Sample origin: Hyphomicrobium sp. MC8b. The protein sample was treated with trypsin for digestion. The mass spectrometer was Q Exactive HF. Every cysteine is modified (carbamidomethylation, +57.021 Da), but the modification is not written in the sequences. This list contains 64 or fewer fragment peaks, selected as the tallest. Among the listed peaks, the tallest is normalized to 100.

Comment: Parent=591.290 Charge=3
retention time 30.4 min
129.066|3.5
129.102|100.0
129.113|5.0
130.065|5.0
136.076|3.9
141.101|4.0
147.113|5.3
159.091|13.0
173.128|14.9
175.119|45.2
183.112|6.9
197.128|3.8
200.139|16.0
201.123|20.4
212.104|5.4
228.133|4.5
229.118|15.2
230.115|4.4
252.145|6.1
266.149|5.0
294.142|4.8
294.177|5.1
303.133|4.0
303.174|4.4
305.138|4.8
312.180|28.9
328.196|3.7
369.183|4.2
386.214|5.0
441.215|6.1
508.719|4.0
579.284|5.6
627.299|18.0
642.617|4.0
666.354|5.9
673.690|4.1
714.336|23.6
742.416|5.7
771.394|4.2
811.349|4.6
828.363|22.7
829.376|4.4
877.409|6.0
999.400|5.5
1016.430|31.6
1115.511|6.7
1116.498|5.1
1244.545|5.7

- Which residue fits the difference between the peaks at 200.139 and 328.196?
  The residue matching the gap of 128.057 is glutamine (Q), residue mass 128.059.

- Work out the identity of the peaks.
  175.119 y1+, 312.180 y2+, 441.215 y3+, 627.299 y4+, 714.336 y5+, 828.363 y6+, 1016.430 y8+, 508.719 y8++, 1115.511 y9+, 1244.545 y10+, 200.139 b2+, 328.196 b3+, 811.349 y6-NH3+, 999.400 y8-NH3+, 183.112 b2-NH3+, 173.128 int. TV-CO, 201.123 int. TV, 212.104 int. QT-H2O, 229.118 int. VE, 230.115 int. QT, 129.113 Imm-R, 159.091 Imm-W

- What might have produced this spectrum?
  AKQTVEVGMNSWEHR (secure)

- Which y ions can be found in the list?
  y1, y2, y3, y4, y5, y6, y8, y9 and y10.

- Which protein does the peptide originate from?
  Bifunctional protein FolD (folD, A0A1I7NS64, Hyphomicrobium facile), residues 56 to 70; the same sequence is also encoded elsewhere (other genes: 1).

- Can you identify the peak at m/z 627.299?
  At m/z 627.299 the ion is y4+, which denotes the last 4 residues (WEHR), charge 1+.

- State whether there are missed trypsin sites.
  Missed after K2; count 1.